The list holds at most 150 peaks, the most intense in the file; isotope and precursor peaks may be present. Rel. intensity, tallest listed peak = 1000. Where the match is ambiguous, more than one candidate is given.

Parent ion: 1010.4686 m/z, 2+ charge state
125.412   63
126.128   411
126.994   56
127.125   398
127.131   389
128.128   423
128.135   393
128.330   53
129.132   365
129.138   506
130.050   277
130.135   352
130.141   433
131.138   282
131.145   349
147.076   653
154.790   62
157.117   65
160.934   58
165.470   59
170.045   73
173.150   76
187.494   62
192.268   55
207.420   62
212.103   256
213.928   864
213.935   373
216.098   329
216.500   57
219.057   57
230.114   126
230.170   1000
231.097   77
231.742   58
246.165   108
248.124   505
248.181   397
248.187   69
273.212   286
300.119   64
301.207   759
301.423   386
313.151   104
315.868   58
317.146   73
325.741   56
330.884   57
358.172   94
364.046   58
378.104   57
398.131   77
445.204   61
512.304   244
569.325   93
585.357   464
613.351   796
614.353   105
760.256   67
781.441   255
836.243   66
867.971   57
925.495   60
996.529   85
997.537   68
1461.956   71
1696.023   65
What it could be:
  [TMT6plex]-APNTPASGANGDGSMSQTQ (prob. 90%)
Mods: a TMT 6/10/11-plex tag on the N-terminus; Chemical formula: C77[13C]4H131N24[15N]O33S; Calculated mass: 2018.9166 Da; Precursor mass error: +3.0 ppm; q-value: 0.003; Protein: Protease 1 (P15636); Position in protein: 287-305; Species: Achromobacter lyticus; Residues the ladder does not order: P2-N3, P5-A6, S7-G8, N10-Q17
Fragment matches: 126.128 tag reporter, 127.125 tag reporter, 127.131 tag reporter, 128.128 tag reporter, 128.135 tag reporter, 129.132 tag reporter, 129.138 tag reporter, 130.135 tag reporter, 130.141 tag reporter, 131.138 tag reporter, 131.145 tag reporter, 147.076 y1, 216.098 int ASG, 230.114 y2-H2O, 230.170 whole tag, 231.097 y2-NH3, 248.124 y2, 273.212 a1, 301.207 b1, 313.151 int PNT, 317.146 int SQT, 358.172 y3-H2O, 445.204 y4-H2O, 512.304 b3, 585.357 a4, 613.351 b4, 614.353 b4 isotope, 781.441 b6, 925.495 b8, 996.529 b9, 997.537 b9 isotope

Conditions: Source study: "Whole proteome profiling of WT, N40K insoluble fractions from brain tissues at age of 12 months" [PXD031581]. Origin (species): Mus musculus. Sample details: run type: fraction series; material: hippocampus; time: 12 months of age; extract: RIPA-insoluble fraction (8 M urea, 2% SDS); tmt mix: wild type and N40K transgenic; fraction: 36. Enzyme used for proteolysis: trypsin. Fragmentation was carried out by HCD, with Q Exactive HF as the instrument.